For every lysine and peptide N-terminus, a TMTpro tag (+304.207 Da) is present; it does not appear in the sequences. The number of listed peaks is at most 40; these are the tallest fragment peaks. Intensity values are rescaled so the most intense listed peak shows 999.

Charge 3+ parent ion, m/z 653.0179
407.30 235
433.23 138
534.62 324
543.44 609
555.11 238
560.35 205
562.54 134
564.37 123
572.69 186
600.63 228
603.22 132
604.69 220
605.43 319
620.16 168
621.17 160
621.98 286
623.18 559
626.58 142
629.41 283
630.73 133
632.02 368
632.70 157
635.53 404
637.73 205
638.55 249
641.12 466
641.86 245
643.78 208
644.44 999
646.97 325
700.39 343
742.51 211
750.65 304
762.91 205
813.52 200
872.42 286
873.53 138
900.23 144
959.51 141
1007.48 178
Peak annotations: 543.44 = b9++, 700.39 = y7, 646.97 = parent-H2O+++, 534.62 = b9-H2O++, 872.42 = y9, 629.41 = b4 or b11++, 742.51 = b5, 762.91 = b14++, 813.52 = b6, 572.69 = y12++, 959.51 = y10, 873.53 = y9 isotope, 433.23 = y4, 603.22 = y6
Proposed peptide: GPIGLAGQSGDPGLNGSR
Estimated confidence: confident, 99%
Mods: only the fixed ones | Elemental formula: C76[13C]7H138N24[15N]2O28 | Mass error: -1.6 ppm | Neutral mass: 1956.032 Da

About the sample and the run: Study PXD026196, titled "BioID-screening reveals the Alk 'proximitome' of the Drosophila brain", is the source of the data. Origin (species): Drosophila melanogaster. The sample: material: larval brain; extract: streptavidin pull-down of biotinylated proteins. Digestion enzyme: trypsin. The peptide ions were fragmented by CID; the mass spectrometer was Orbitrap Fusion Lumos. MS2 resolution: low (0.5 m/z tolerance).